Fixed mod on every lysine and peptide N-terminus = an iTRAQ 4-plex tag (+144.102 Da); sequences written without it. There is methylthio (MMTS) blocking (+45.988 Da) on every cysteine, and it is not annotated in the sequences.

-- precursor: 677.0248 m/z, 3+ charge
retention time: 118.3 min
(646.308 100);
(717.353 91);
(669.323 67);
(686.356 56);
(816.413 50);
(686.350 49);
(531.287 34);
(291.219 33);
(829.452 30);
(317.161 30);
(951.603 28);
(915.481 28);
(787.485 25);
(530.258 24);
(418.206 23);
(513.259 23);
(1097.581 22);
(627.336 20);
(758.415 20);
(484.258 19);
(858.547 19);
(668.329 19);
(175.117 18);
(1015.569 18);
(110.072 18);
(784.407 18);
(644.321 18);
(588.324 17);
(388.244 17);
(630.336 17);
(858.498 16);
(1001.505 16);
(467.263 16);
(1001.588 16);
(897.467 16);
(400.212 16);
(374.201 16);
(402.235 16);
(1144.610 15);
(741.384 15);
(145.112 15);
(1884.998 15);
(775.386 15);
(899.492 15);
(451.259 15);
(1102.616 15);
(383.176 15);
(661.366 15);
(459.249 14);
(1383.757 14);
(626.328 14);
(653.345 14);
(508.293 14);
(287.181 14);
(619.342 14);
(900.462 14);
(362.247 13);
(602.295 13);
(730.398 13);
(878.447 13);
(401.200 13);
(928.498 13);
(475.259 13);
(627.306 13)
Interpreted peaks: 175.12 = y1 +R | 686.36 = y5 | 401.20 = y6++ +D | 1001.51 = y8 +SI | 1383.76 = y12 | 317.16 = b2 +GD | 418.21 = b3 +T | 531.29 = b4 +L | 646.31 = b5 +D | 717.35 = b6 +A | 816.41 = b7 +V | 915.48 = b8 +V | 669.32 = y5-NH3 | 741.38 = y13-NH3++ | 897.47 = b8-H2O | 1097.58 = b10-H2O
Best candidate: GDTLDAVVLSIDPERER
Confidence in the match: 99%
Calculated mass: 2028.0609 Da
Error: -4.1 ppm
Intensity explained: 41%
Cleavages seen: 11 of 16
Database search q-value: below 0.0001
Precursor neutral mass: 2028.053 Da
Residues the ladder does not order: G1-D2, S10-I11, P13-E16

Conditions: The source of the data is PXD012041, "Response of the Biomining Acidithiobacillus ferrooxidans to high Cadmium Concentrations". Biological source: Acidithiobacillus ferrooxidans ATCC 53993. Enzymatic digestion was performed using trypsin. For these measurements the instrument was TripleTOF 5600.